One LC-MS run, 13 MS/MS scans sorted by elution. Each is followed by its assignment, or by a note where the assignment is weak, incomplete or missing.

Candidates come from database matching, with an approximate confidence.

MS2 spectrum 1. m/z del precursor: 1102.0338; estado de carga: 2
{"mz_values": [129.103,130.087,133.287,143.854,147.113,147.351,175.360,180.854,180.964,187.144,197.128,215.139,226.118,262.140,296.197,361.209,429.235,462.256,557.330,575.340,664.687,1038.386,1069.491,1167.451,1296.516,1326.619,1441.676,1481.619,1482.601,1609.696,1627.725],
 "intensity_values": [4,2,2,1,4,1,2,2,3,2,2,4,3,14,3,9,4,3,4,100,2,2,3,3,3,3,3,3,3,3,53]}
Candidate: no confident match

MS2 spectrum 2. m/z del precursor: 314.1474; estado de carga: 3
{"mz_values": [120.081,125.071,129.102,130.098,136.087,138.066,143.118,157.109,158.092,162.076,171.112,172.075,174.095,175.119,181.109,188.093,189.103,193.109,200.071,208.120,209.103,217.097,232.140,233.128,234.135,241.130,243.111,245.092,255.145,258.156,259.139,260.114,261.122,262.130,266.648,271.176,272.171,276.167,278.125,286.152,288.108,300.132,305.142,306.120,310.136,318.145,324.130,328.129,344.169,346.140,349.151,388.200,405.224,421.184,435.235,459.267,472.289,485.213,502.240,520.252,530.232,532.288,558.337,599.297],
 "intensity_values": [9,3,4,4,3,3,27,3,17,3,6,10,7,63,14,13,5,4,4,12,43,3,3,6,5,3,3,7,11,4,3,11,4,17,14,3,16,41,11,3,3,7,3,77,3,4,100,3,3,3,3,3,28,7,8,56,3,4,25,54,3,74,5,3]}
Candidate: HADPDFT[Dehydrated]R (fair, 75%); alternatively HADPD[Dehydrated]FTR (speculative, 10%)
These differ only in where the modification sits.
Fragment annotation, taking the likeliest candidate: 175.119 [y1], 258.156 [y2], 405.224 [y3], 520.252 [y4], 209.103 [b2], 324.130 [b3], 421.184 [b4], 157.109 [y1-H2O], 158.092 [y1-NH3], 241.130 [y2-NH3], 388.200 [y3-NH3], 502.240 [y4-H2O], 599.297 [y5-H2O], 306.120 [b3-H2O], 181.109 [a2], 328.129 [DFT[Dehydrated]-H2O internal], 346.140 [DFT[Dehydrated] internal], 120.081 [F immonium]

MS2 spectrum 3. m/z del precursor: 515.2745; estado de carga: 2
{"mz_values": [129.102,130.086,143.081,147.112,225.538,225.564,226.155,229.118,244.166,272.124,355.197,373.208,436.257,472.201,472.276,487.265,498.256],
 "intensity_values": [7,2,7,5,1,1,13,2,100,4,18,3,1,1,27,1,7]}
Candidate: KPPDSYPPK as its M+1 isotope (speculative, 20%); alternatively KTHMKC[Carbamidomethyl]PK (speculative, 15%)
Another sequence also explains some of the peaks.
Fragment annotation, taking the likeliest candidate: 147.112 [y1], 244.166 [y2], 226.155 [b2], 129.102 [y1-H2O], 130.086 [y1-NH3], 487.265 [y4-NH3]

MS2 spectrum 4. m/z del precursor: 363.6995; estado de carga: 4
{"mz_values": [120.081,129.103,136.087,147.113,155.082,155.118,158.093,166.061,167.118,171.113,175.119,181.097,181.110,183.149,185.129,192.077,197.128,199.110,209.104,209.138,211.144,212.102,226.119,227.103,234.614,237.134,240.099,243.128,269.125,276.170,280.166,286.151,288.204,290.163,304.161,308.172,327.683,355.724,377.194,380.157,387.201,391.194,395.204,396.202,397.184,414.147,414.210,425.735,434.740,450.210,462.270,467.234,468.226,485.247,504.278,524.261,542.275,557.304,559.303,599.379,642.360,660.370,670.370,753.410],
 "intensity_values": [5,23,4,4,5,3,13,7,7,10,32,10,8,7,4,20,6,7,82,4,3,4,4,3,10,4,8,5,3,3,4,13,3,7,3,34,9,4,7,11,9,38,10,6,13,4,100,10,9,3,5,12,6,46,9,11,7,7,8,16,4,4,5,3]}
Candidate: AHVSFKPTVAQQ[Ammonia-loss]R (fair, 70%); alternatively AHVSFKPTVAQ[Ammonia-loss]QR (speculative, 5%)
These differ only in where the modification sits.
Fragment annotation, taking the likeliest candidate: 175.119 [y1], 286.151 [y2], 414.210 [y3], 485.247 [y4], 243.128 [y4++], 209.104 [b2], 308.172 [b3], 395.204 [b4], 542.275 [b5], 670.370 [b6], 434.740 [b8++], 290.163 [b8+++], 158.093 [y1-NH3], 269.125 [y2-NH3], 396.202 [y3-H2O], 397.184 [y3-NH3], 467.234 [y4-H2O], 468.226 [y4-NH3], 234.614 [y4-NH3++], 377.194 [b4-H2O], 524.261 [b5-H2O], 425.735 [b8-H2O++], 181.110 [a2], 171.113 [VA internal], 181.097 [PT-H2O internal], 199.110 [PT internal], 209.138 [HV-CO internal], 212.102 [QQ[Ammonia-loss]-CO internal], 237.134 [HV internal], 240.099 [QQ[Ammonia-loss] internal], 276.170 [FK internal], 462.270 [VSFK internal], 120.081 [F immonium]

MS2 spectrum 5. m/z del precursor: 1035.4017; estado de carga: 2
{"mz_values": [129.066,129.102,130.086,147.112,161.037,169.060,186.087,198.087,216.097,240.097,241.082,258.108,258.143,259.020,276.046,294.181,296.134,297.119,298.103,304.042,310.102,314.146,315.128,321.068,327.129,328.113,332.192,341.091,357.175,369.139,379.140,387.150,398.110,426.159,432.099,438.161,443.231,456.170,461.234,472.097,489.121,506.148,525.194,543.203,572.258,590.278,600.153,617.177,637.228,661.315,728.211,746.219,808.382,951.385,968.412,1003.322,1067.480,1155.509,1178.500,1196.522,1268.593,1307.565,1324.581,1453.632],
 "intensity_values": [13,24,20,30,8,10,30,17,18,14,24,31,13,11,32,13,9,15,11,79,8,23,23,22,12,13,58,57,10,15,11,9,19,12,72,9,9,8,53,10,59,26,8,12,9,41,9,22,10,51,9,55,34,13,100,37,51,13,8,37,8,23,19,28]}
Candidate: C[Carbamidomethyl]C[Carbamidomethyl]Q[Ammonia-loss]GQEQEVC[Carbamidomethyl]FAEEGQK (fair, 70%); alternatively C[Carbamidomethyl]C[Carbamidomethyl]QGQ[Ammonia-loss]EQEVC[Carbamidomethyl]FAEEGQK (speculative, 5%)
These differ only in where the modification sits.
Fragment annotation, taking the likeliest candidate: 147.112 [y1], 332.192 [y3], 461.234 [y4], 590.278 [y5], 661.315 [y6], 808.382 [y7], 968.412 [y8], 1067.480 [y9], 1196.522 [y10], 1324.581 [y11], 1453.632 [y12], 321.068 [b2], 432.099 [b3], 489.121 [b4], 617.177 [b5], 746.219 [b6], 1003.322 [b8], 129.102 [y1-H2O], 130.086 [y1-NH3], 258.143 [y2-NH3], 951.385 [y8-NH3], 1307.565 [y11-NH3], 472.097 [b4-NH3], 600.153 [b5-NH3], 728.211 [b6-H2O], 169.060 [Q[Ammonia-loss]G internal], 186.087 [GQ internal], 240.097 [QE-H2O internal], 258.108 [QE internal], 297.119 [Q[Ammonia-loss]GQ internal], 315.128 [GQE internal], 357.175 [QEV internal], 369.139 [EQE-H2O internal], 379.140 [C[Carbamidomethyl]FA internal], 387.150 [EQE internal], 426.159 [Q[Ammonia-loss]GQE internal]

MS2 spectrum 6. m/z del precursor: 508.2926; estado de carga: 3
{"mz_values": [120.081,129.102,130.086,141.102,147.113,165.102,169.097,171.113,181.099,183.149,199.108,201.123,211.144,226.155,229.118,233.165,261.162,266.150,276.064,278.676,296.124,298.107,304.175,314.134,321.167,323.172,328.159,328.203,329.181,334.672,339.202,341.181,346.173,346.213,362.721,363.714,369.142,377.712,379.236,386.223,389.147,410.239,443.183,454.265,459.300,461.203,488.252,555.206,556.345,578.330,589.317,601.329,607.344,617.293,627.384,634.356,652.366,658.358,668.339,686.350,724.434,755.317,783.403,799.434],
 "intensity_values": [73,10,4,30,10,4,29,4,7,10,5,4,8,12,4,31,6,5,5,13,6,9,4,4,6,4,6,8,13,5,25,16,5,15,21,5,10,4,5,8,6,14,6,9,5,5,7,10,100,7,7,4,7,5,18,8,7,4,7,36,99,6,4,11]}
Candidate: PKDPTFIPAPIQAK (firm, 99%)
Modified residues: none
Intensity explained: 75%
Residues the ladder does not order: P1-K2, P4-F6, P10-A13
Fragment annotation: 147.113 [y1], 556.345 [y5], 278.676 [y5++], 627.384 [y6], 724.434 [y7], 362.721 [y7++], 226.155 [b2], 341.181 [b3], 686.350 [b6], 799.434 [b7], 129.102 [y1-H2O], 130.086 [y1-NH3], 201.123 [y2-NH3], 329.181 [y3-NH3], 323.172 [b3-H2O], 668.339 [b6-H2O], 334.672 [b6-H2O++], 658.358 [a6], 141.102 [PA-CO internal], 169.097 [PA internal], 171.113 [PT-CO internal], 181.099 [PT-H2O internal], 183.149 [IP-CO internal], 199.108 [PT internal], 211.144 [IP internal], 266.150 [PAP internal], 296.124 [DPT-H2O internal], 314.134 [DPT internal], 339.202 [PIQ internal], 346.173 [PTF internal], 379.236 [IPAP internal], 410.239 [APIQ internal], 461.203 [DPTF internal], 578.330 [PAPIQA internal], 120.081 [F immonium]

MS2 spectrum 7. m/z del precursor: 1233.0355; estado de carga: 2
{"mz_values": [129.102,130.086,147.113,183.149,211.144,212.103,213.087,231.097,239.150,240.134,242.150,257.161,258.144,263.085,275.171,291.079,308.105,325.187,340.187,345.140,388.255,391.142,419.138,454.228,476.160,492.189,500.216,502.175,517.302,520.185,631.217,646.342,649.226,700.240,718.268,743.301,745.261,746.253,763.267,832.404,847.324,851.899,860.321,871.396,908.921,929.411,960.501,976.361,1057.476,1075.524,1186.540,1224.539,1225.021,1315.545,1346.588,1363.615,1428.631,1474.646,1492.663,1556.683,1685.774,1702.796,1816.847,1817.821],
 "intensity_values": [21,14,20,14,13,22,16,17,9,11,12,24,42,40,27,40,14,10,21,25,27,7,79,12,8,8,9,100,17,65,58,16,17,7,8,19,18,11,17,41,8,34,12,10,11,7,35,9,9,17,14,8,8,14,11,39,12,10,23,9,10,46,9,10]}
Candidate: C[Pyro-carbamidomethyl]FQTENPLEC[Carbamidomethyl]QDKGEEELQK (fair, 75%)
Fragment annotation: 147.113 [y1], 275.171 [y2], 388.255 [y3], 517.302 [y4], 646.342 [y5], 832.404 [y7], 960.501 [y8], 1075.524 [y9], 1363.615 [y11], 1492.663 [y12], 1702.796 [y14], 851.899 [y14++], 1816.847 [y15], 908.921 [y15++], 291.079 [b2], 419.138 [b3], 520.185 [b4], 649.226 [b5], 763.267 [b6], 860.321 [b7], 129.102 [y1-H2O], 130.086 [y1-NH3], 257.161 [y2-H2O], 258.144 [y2-NH3], 1346.588 [y11-NH3], 1474.646 [y12-H2O], 1685.774 [y14-NH3], 502.175 [b4-H2O], 631.217 [b5-H2O], 745.261 [b6-H2O], 263.085 [a2], 391.142 [a3], 492.189 [a4], 183.149 [PL-CO internal], 211.144 [PL internal], 212.103 [NP internal], 213.087 [TE-H2O internal], 231.097 [TE internal], 242.150 [LQ internal], 325.187 [NPL internal], 340.187 [PLE internal], 345.140 [TEN internal], 454.228 [ENPL internal], 500.216 [PLEC[Carbamidomethyl] internal], 743.301 [PLEC[Carbamidomethyl]QD internal]

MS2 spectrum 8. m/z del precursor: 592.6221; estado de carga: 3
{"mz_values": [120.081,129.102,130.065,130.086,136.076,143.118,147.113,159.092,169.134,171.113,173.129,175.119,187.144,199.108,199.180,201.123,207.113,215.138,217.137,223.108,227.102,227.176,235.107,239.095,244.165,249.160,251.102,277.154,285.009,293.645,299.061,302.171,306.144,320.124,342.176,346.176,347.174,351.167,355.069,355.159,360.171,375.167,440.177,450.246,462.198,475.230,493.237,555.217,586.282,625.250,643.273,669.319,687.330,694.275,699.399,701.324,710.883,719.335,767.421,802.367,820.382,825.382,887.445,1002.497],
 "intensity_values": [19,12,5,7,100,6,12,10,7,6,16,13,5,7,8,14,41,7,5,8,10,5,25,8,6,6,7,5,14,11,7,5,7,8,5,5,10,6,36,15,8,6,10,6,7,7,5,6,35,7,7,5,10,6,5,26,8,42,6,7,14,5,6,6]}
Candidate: YAASSYLSLTPEQW[Dioxidation]K (good, 90%)
Modified residues: dioxidation on W14
Intensity explained: 61%
Residues the ladder does not order: Y1-A2, S4-Y6, L7-L9, P11-E12, Q13-W14
Fragment annotation: 147.113 [y1], 493.237 [y3], 719.335 [y5], 360.171 [y5++], 820.382 [y6], 235.107 [b2], 306.144 [b3], 643.273 [b6], 129.102 [y1-H2O], 130.086 [y1-NH3], 475.230 [y3-H2O], 701.324 [y5-H2O], 351.167 [y5-H2O++], 802.367 [y6-H2O], 375.167 [b4-H2O], 462.198 [b5-H2O], 825.382 [b8-H2O], 207.113 [a2], 171.113 [TP-CO internal], 173.129 [LS-CO internal], 187.144 [LT-CO internal], 199.108 [TP internal], 201.123 [LS internal], 215.138 [LT internal], 223.108 [SY-CO internal], 227.102 [PE internal], 249.160 [YL-CO internal], 251.102 [SY internal], 277.154 [YL internal], 302.171 [SLT internal], 355.159 [PEQ internal], 136.076 [Y immonium], 159.092 [W immonium]

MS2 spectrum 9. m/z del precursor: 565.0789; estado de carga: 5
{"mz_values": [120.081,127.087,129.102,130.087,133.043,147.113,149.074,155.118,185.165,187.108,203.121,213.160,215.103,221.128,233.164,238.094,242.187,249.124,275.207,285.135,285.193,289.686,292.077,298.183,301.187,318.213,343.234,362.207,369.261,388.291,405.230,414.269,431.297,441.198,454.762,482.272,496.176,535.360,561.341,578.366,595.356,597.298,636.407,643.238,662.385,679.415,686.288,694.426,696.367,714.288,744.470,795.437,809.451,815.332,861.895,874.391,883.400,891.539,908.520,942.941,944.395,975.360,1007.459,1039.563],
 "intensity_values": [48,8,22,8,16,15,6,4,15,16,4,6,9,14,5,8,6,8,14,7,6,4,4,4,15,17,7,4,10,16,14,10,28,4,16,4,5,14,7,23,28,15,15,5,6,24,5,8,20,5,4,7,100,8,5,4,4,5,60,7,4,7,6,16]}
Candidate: LVRPEVDVMC[Carbamidomethyl]TAFHDNEETFLK[Carbamyl]K (good, 90%)
Modified residues: carbamidomethylation on C10 and carbamylation on K22
Intensity explained: 75%
Residues the ladder does not order: L1-V2, P4-E5, C10-N16
Fragment annotation: 147.113 [y1], 318.213 [y2], 431.297 [y3], 578.366 [y4], 289.686 [y4++], 679.415 [y5], 213.160 [b2], 369.261 [b3], 595.356 [b5], 298.183 [b5++], 694.426 [b6], 809.451 [b7], 405.230 [b7++], 908.520 [b8], 454.762 [b8++], 1039.563 [b9], 942.941 [b16++], 1007.459 [b17++], 129.102 [y1-H2O], 130.087 [y1-NH3], 301.187 [y2-NH3], 414.269 [y3-NH3], 561.341 [y4-NH3], 662.385 [y5-NH3], 883.400 [y14-NH3++], 185.165 [a2], 187.108 [VD-CO internal], 215.103 [VD internal], 221.128 [TF-CO internal], 249.124 [TF internal], 285.135 [FH internal], 285.193 [LK[Carbamyl] internal], 292.077 [MC[Carbamidomethyl] internal], 362.207 [TFL internal], 441.198 [PEVD internal], 482.272 [VRPE internal], 496.176 [HDNE internal], 120.081 [F immonium], 133.043 [C(cam) immonium]

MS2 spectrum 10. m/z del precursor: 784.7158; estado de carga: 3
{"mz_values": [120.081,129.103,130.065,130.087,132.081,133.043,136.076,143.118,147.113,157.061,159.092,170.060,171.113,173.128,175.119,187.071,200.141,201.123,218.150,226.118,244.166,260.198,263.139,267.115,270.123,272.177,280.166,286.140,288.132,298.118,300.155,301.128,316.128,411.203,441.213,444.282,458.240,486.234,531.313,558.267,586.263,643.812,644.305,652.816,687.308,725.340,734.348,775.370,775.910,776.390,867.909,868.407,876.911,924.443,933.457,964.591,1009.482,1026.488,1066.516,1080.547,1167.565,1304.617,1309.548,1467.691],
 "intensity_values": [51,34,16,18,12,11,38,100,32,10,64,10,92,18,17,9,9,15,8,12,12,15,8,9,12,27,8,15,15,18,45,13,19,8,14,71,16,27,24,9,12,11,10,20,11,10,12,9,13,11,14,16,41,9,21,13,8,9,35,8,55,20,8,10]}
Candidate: VAN[Deamidated]NSISC[Carbamidomethyl]NRQSGVKVEAQC[Carbamidomethyl]K as its M+2 isotope (speculative, 35%); alternatively VANNSISC[Carbamidomethyl]N[Deamidated]RQSGVKVEAQC[Carbamidomethyl]K as its M+2 isotope (speculative, 10%)
Fragment annotation, taking the likeliest candidate: 147.113 [y1], 734.348 [y6], 171.113 [b2], 286.140 [b3], 129.103 [y1-H2O], 130.087 [y1-NH3], 143.118 [a2], 300.155 [VEA internal], 133.043 [C(cam) immonium]

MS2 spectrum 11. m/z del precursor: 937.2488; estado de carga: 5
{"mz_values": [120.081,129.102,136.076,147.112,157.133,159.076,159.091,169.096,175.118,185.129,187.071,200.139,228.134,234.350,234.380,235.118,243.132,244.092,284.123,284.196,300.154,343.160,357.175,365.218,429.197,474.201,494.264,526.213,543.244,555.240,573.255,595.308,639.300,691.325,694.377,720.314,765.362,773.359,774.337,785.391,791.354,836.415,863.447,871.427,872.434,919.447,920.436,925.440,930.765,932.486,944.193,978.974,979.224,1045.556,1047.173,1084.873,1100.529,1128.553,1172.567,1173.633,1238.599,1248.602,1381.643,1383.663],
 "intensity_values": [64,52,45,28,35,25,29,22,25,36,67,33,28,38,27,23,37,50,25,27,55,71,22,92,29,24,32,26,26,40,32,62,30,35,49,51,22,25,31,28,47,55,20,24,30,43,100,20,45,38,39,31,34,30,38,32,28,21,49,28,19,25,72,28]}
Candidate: DALENIDPATQMMILN[Deamidated]C[Carbamidomethyl]IYFKGSWVNKFPVEMTHNHNFR (speculative, 25%); alternatively DALENIDPATQMMILNC[Carbamidomethyl]IYFKGSWVNKFPVEMTHNHNFR as its M+1 isotope (speculative, 20%); alternatively DALENIDPATQ[Deamidated]MMILNC[Carbamidomethyl]IYFKGSWVNKFPVEMTHNHNFR (speculative, 10%); alternatively DALENIDPATQMMILNC[Carbamidomethyl]IYFKGSWVN[Deamidated]KFPVEMTHNHNFR (speculative, 10%)
Fragment annotation, taking the likeliest candidate: 175.118 [y1], 925.440 [y7], 1381.643 [y11], 691.325 [y11++], 1100.529 [y18++], 1047.173 [y25+++], 1084.873 [y26+++], 1128.553 [y27+++], 1248.602 [y30+++], 187.071 [b2], 300.154 [b3], 429.197 [b4], 543.244 [b5], 526.213 [b5-NH3], 639.300 [b6-NH3], 159.076 [a2], 284.123 [DPA internal], 343.160 [NID internal], 357.175 [LEN internal], 120.081 [F immonium], 136.076 [Y immonium], 159.091 [W immonium]

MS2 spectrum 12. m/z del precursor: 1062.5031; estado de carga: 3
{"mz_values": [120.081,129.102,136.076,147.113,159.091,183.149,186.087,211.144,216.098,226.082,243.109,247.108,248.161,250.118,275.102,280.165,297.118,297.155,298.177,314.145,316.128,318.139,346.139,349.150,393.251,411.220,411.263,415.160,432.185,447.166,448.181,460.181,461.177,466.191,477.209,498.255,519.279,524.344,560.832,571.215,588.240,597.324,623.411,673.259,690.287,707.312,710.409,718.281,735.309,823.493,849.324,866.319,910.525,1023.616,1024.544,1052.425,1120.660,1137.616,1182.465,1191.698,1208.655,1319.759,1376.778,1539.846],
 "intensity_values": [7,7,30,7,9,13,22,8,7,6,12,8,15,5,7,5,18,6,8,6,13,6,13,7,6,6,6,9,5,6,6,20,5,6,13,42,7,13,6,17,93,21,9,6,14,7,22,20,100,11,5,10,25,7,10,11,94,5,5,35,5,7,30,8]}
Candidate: [Glu->pyro-Glu]-EYANQFMWEYSTNYGQAPLSLLVSYTK (fair, 75%)
Fragment annotation: 147.113 [y1], 248.161 [y2], 411.220 [y3], 498.255 [y4], 597.324 [y5], 710.409 [y6], 823.493 [y7], 910.525 [y8], 1023.616 [y9], 1120.660 [y10], 560.832 [y10++], 1191.698 [y11], 1319.759 [y12], 1376.778 [y13], 1539.846 [y14], 275.102 [b2], 346.139 [b3], 460.181 [b4], 588.240 [b5], 735.309 [b6], 1052.425 [b8], 129.102 [y1-H2O], 571.215 [b5-NH3], 718.281 [b6-NH3], 849.324 [b7-NH3], 247.108 [a2], 432.185 [a4], 707.312 [a6], 183.149 [PL-CO internal], 186.087 [AN internal], 211.144 [PL internal], 216.098 [TN internal], 243.109 [NQ internal], 280.165 [PLS-H2O internal], 297.155 [QAP internal], 298.177 [PLS internal], 314.145 [ANQ internal], 316.128 [WE internal], 349.150 [YAN internal], 411.263 [PLSL internal], 447.166 [MWE internal], 466.191 [YSTN internal], 477.209 [YANQ internal], 524.344 [PLSLL internal], 623.411 [PLSLLV internal], 120.081 [F immonium], 136.076 [Y immonium], 159.091 [W immonium]

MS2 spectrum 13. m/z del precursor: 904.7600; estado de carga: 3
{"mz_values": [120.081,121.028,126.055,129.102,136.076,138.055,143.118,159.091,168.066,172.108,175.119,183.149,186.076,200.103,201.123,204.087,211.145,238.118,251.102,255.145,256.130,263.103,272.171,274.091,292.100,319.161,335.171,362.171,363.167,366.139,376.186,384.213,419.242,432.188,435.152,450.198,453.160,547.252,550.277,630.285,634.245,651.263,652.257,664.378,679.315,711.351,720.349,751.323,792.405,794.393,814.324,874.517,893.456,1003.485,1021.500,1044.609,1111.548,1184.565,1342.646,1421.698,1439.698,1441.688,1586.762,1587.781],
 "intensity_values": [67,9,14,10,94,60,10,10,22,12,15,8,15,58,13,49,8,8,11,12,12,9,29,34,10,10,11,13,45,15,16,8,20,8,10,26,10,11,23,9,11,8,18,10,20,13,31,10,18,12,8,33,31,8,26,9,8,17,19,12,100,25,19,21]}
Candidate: [Carbamyl]-GVYSSDVFDIFPGTYQTLEMFPR (good, 90%)
Modified residues: carbamylation on the N-terminus
Intensity explained: 65%
Residues the ladder does not order: G1-V2, S5-D6, F8-I10, G13-T14
Fragment annotation: 175.119 [y1], 272.171 [y2], 419.242 [y3], 550.277 [y4], 679.315 [y5], 792.405 [y6], 893.456 [y7], 1021.500 [y8], 1184.565 [y9], 1342.646 [y11], 1439.698 [y12], 720.349 [y12++], 1586.762 [y13], 200.103 [b2], 363.167 [b3], 450.198 [b4], 652.257 [b6], 751.323 [b7], 255.145 [y2-NH3], 1421.698 [y12-H2O], 711.351 [y12-H2O++], 432.188 [b4-H2O], 634.245 [b6-H2O], 172.108 [a2], 335.171 [a3], 238.118 [PGT-H2O internal], 251.102 [YS internal], 256.130 [PGT internal], 263.103 [FD internal], 362.171 [DVF internal], 376.186 [FDI internal], 453.160 [YSSD internal], 547.252 [PGTYQ internal], 120.081 [F immonium], 136.076 [Y immonium]

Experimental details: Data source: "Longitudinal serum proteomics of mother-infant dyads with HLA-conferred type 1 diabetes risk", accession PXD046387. This sample is of Homo sapiens origin. Sample details: material: cord blood serum; clinical group: HLA-conferred type 1 diabetes risk; time: birth. Digestion: trypsin. Spectra were acquired by HCD fragmentation; the instrument was Q Exactive HF.